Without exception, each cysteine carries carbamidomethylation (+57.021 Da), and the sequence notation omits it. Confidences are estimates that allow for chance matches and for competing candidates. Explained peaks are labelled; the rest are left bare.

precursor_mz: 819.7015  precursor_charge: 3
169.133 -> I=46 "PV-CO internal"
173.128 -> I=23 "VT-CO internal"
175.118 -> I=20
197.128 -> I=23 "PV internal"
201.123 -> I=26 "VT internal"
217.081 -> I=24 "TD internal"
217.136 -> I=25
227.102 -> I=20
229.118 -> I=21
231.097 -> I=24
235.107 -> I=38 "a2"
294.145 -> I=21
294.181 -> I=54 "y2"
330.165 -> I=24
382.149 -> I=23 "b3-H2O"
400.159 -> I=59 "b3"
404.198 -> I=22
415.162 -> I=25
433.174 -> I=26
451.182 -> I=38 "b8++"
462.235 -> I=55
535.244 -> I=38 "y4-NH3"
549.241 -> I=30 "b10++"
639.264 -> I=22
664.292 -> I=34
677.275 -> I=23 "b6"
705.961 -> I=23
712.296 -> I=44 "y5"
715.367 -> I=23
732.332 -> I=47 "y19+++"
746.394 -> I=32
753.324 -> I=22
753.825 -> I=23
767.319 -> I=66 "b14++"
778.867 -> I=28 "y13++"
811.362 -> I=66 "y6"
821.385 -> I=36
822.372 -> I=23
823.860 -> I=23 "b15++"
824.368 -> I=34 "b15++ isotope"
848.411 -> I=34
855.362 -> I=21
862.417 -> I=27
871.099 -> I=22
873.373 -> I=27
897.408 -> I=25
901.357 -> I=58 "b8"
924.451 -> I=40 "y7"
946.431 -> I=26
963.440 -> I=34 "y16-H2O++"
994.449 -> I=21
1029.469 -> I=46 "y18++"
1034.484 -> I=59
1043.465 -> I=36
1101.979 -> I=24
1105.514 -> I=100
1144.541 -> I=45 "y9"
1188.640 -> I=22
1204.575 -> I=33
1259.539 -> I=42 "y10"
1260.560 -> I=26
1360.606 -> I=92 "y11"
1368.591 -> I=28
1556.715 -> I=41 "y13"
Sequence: DFHGGYSHPVTDGYIVCEEFK
Probability: 99%
Close rivals: none in contention
Molecular formula: C111H153N27O35S; Explained intensity: 52%; Bond coverage: 11 of 20; Protein's organism: Homo sapiens; Residues the ladder does not order: D1-F2, G4-Y6, S7-H8, P9-V10, G13-Y14, C17-E19, F20-K21

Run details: The sample was sourced from Homo sapiens. Sample conditions: strain: K562; treatment: none (nuclear proteome); extract: nuclear extract, FASP digest; method: label-free, SAX fractionation; fraction: SAX pH 3. These are HCD spectra.